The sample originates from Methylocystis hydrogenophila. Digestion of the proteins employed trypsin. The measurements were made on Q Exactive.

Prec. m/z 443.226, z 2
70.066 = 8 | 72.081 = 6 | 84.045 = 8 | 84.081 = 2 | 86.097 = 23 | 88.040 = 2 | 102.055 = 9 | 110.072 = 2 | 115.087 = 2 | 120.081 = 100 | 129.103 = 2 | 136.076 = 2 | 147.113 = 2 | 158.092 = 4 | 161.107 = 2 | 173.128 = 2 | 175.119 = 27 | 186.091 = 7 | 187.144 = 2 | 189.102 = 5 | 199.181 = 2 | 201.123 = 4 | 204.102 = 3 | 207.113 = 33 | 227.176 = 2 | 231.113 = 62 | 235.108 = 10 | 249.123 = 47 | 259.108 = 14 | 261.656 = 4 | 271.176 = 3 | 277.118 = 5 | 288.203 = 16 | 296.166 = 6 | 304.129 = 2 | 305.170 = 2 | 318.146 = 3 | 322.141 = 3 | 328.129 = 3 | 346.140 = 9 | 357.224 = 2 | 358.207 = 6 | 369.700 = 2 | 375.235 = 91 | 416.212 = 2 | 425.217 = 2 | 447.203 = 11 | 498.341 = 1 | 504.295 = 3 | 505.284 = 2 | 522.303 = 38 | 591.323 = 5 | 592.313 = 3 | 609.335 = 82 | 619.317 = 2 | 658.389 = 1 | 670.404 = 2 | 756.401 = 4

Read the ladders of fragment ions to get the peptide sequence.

The precursor ion at m/z 443.226 carries charge 2+, so its neutral mass is 884.437 Da.

y ions: C-terminus first, starting mass water plus a proton (19.018):
y1 175.119: +156.101 = R
y2 288.203: +113.084 = L/I
y3 375.235: +87.032 = S
y4 522.303: +147.068 = F
y5 609.335: +87.032 = S
y6 756.401: +147.066 = F
Subtract the last y ion from the whole peptide (MH+): 129.04 = E

This spectrum was matched to EFSFSLR, which has a computed mass of 884.439 Da. These steps cannot tell L from I.

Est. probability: 99%
Explained peaks: 120.08 imm F | 375.24 y3 | 609.34 y5 | 249.12 a2 | 522.30 y4 | 207.11 internal-FS-CO | 175.12 y1 | 86.10 imm L/I | 288.20 y2 | 259.11 b2-H2O | 235.11 internal-FS | 102.06 a1 | 346.14 b3-H2O | 84.05 imm E-H2O | 296.17 y5-H2O²⁺ | 358.21 y3-NH3 | 277.12 b2 | 591.32 y5-H2O | 756.40 y6 | 201.12 internal-SL | 261.66 y4²⁺ | 158.09 y1-NH3 | 322.14 internal-SFS | 271.18 y2-NH3 | 504.30 y4-H2O | 592.31 y5-NH3 | 173.13 internal-SL-CO | 305.17 y5²⁺ | 357.22 y3-H2O | 369.70 y6-H2O²⁺ | 304.13 internal-SFS-H2O